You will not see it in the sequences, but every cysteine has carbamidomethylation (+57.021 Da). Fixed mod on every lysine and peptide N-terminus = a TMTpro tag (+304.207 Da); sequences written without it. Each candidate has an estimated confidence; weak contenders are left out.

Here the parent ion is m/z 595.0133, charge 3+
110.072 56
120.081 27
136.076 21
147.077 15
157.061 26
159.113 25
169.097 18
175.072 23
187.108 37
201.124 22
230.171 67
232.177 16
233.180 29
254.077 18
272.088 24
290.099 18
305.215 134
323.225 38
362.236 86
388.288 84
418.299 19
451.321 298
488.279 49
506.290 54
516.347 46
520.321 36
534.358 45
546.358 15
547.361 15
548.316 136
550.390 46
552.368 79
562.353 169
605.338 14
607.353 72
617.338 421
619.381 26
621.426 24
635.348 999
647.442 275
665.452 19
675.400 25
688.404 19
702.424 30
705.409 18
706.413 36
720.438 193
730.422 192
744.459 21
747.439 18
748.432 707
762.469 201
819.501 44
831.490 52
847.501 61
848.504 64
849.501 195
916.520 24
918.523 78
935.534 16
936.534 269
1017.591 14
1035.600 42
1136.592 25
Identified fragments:
- internal SS-CO, 147.077
- internal SS-H2O, 157.061
- internal VS-CO, 159.113
- internal VS-H2O, 169.097
- internal SS, 175.072
- internal VS, 187.108
- internal SI, 201.124
- internal SSD-H2O, 272.088
- internal SSD, 290.099
- tag ion, 305.215
- b1+, 362.236
- y1+, 451.321
- y2-H2O+, 516.347
- a2+, 520.321
- y2+, 534.358
- b2+, 548.316
- a3+, 607.353
- b3-H2O+, 617.338
- b3+, 635.348
- y3+, 647.442
- a4+, 720.438
- b4-H2O+, 730.422
- y4-H2O+, 744.459
- b4+, 748.432
- y4+, 762.469
- a5+, 819.501
- y5-H2O+, 831.490
- b5+, 847.501
- b5+ 13C, 848.504
- y5+, 849.501
- b6-H2O+, 916.520
- y6-H2O+, 918.523
- y6+, 936.534
- y7-H2O+, 1017.591
- y7+, 1035.600
- b8+, 1136.592
Likeliest peptide: GWSIVSSDLT(-18.01)K (likely) or GWSIVSSD(-18.01)LTK (long shot)
The peaks do not settle the modification site.
Species: Python bivittatus
Precursor neutral mass: 1782.018 Da

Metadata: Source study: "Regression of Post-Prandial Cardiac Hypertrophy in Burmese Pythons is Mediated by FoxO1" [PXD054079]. The sample material stems from Python bivittatus. Sample details: material: heart ventricle tissue; mixed: pooled feeding timepoints (TMT multiplex). enzyme=trypsin. Instrument used: Q Exactive HF-X. The software merged each recognised isotope cluster into one peak at charge 1.